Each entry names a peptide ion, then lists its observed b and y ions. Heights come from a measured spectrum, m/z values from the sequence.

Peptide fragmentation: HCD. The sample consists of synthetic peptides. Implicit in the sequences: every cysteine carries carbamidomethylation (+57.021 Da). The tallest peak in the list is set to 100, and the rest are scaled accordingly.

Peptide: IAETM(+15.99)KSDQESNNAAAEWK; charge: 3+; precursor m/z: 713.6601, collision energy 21
147.113 11 y1
185.128 49 b2
314.171 12 b3
333.192 29 y2
462.235 12 y3
495.736 9 y9^2+
533.272 19 y4
575.258 29 b10^2+
604.309 29 y5
618.774 21 b11^2+
675.346 25 y6
675.796 25 b12^2+
732.817 26 b13^2+
768.336 28 b14^2+
789.363 22 y14^2+
789.389 22 y7
803.854 11 b15^2+
862.881 13 y15^2+
892.408 12 b8
903.432 25 y8
913.405 44 y16^2+
977.926 100 y17^2+
990.464 25 y9
1013.445 56 y18^2+
1020.467 10 b9
1119.506 8 y10
1149.509 7 b10

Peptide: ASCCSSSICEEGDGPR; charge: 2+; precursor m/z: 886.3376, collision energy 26
272.172 4 y2
319.107 9 b3
329.193 29 y3
444.220 4 y4
479.138 8 b4
501.242 25 y5
566.170 3 b5
630.284 17 y6
727.288 8 y13^2+
740.234 3 b7
759.327 19 y7
807.303 43 y14^2+
850.819 8 y15^2+
853.318 10 b8
919.357 100 y8
1032.442 27 y9
1119.474 40 y10
1206.505 43 y11
1293.538 37 y12
1453.568 14 y13

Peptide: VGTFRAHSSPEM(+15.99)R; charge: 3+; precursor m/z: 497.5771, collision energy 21
157.097 12 b2
258.145 3 b3
274.628 18 y4^2+
318.145 6 y5^2+
322.154 12 y2
361.661 8 y6^2+
385.209 47 b7^2+
428.725 31 b8^2+
430.190 3 y7^2+
472.241 50 b9^2+
543.759 4 y9^2+
548.250 44 y4
585.289 24 b11^2+
617.293 19 y10^2+
635.282 24 y5
667.817 45 y11^2+
696.328 100 y12^2+
722.314 31 y6
769.410 11 b7

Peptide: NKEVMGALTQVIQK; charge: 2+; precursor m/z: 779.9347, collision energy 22
147.113 27 y1
243.145 38 b2
275.171 38 y2
372.188 44 b3
388.255 38 y3
471.256 67 b4
602.297 74 b5
716.430 29 y6
730.355 24 b7
829.514 32 y7
957.573 83 y9
1088.613 100 y10
1171.614 26 b11
1187.682 71 y11
1284.698 31 b12
1316.724 67 y12
1412.757 21 b13

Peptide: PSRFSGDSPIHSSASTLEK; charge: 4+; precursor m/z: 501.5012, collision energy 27
147.113 24 y1
185.092 4 b2
276.155 8 y2
288.150 9 b5^2+
316.661 4 b6^2+
374.175 29 b7^2+
389.239 4 y3
390.544 4 y11^3+
394.528 55 b11^3+
411.714 3 y8^2+
417.691 17 b8^2+
419.554 4 y12^3+
423.539 30 b12^3+
452.549 9 b13^3+
466.217 41 b9^2+
476.229 3 b14^3+
480.243 35 y9^2+
505.239 3 b15^3+
522.759 28 b10^2+
575.294 3 b5
577.319 9 y5
585.312 18 y11^2+
591.289 7 b11^2+
606.971 5 y17^3+
628.828 19 y12^2+
635.982 100 y18^3+
648.356 11 y6
686.341 7 y13^2+
713.839 4 b14^2+
714.852 9 y14^2+
735.388 20 y7
747.342 7 b7
757.355 7 b15^2+
758.368 3 y15^2+
807.879 16 b16^2+
822.420 50 y8
834.374 13 b8
864.421 6 b17^2+
959.479 7 y9

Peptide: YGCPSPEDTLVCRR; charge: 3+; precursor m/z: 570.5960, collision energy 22
175.119 1 y1
221.092 6 b2
381.123 40 b3
402.729 3 y6^2+
460.243 1 y7^2+
478.175 1 b4
524.764 1 y8^2+
573.290 4 y9^2+
616.806 4 y10^2+
665.333 100 y11^2+
745.348 7 y12^2+
773.859 10 y13^2+
804.451 1 y6
906.330 1 b8

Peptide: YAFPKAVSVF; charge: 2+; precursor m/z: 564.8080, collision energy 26
166.086 100 y1
235.108 54 b2
265.155 16 y2
352.187 2 y3
374.224 1 y7^2+
382.176 15 b3
389.218 1 b7^2+
432.734 7 b8^2+
447.758 15 y8^2+
451.255 1 y4
479.229 1 b4
482.269 2 b9^2+
607.324 1 b5
650.387 4 y6
678.361 3 b6
747.440 67 y7
777.429 17 b7
864.461 54 b8
894.508 35 y8
963.530 60 b9
965.545 8 y9

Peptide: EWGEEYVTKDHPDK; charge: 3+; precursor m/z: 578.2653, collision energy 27
147.113 4 y1
248.629 1 y4^2+
262.140 1 y2
359.193 10 y3
370.190 1 y6^2+
420.714 3 y7^2+
470.248 4 y8^2+
496.251 6 y4
551.780 14 y9^2+
611.278 3 y5
616.301 22 y10^2+
680.823 9 y11^2+
709.333 100 y12^2+
739.373 2 y6
793.842 3 b13^2+
802.373 3 y13^2+
840.421 9 y7
939.489 4 y8
1102.553 1 y9
1231.595 1 y10

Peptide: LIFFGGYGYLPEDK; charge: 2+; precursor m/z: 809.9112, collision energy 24
147.113 2 y1
227.175 66 b2
262.140 9 y2
374.244 37 b3
391.182 2 y3
488.235 100 y4
492.737 1 y8^2+
521.248 1 y9^2+
521.312 5 b4
549.759 1 y10^2+
578.334 3 b5
601.319 17 y5
623.293 6 y11^2+
635.355 3 b6
696.827 31 y12^2+
753.369 2 y13^2+
764.383 5 y6
798.419 4 b7
821.404 27 y7
855.440 2 b8
984.467 10 y8
1018.503 8 b9
1041.489 18 y9
1098.510 62 y10
1131.587 8 b10
1228.640 1 b11
1245.579 40 y11
1357.683 1 b12
1392.647 39 y12
1472.710 1 b13
1505.731 1 y13

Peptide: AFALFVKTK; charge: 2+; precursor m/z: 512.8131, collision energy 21
147.113 6 y1
219.113 61 b2
248.160 6 y2
290.150 67 b3
368.242 2 y6^2+
376.255 14 y3
403.234 20 b4
403.760 56 y7^2+
475.324 25 y4
477.295 28 y8^2+
550.302 9 b5
622.392 77 y5
649.371 7 b6
735.476 49 y6
806.513 100 y7
878.513 6 b8

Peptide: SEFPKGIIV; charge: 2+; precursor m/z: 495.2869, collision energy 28
118.086 49 y1
217.082 55 b2
231.170 17 y2
364.150 6 b3
387.250 2 y7^2+
529.371 5 y5
626.424 38 y6
646.320 8 b6
759.404 100 b7
773.492 46 y7
872.488 32 b8

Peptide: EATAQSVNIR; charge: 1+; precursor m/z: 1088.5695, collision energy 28
175.119 99 y1
288.203 24 y2
373.172 10 b4
402.246 14 y3
501.230 23 b5
501.314 12 y4
588.262 18 b6
588.346 11 y5
687.331 18 b7
716.405 11 y6
787.442 14 y7
801.374 17 b8
914.458 34 b9
959.527 100 y9

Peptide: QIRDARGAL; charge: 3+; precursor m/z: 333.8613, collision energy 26
132.102 65 y1
199.629 5 b3^2+
203.139 7 y2
260.160 1 y3
370.712 7 b6^2+
379.717 62 y7^2+
398.251 4 b3
399.222 19 b7^2+
416.262 15 y4
434.741 52 b8^2+
436.259 100 y8^2+
487.299 45 y5
513.278 7 b4
584.315 7 b5
602.326 17 y6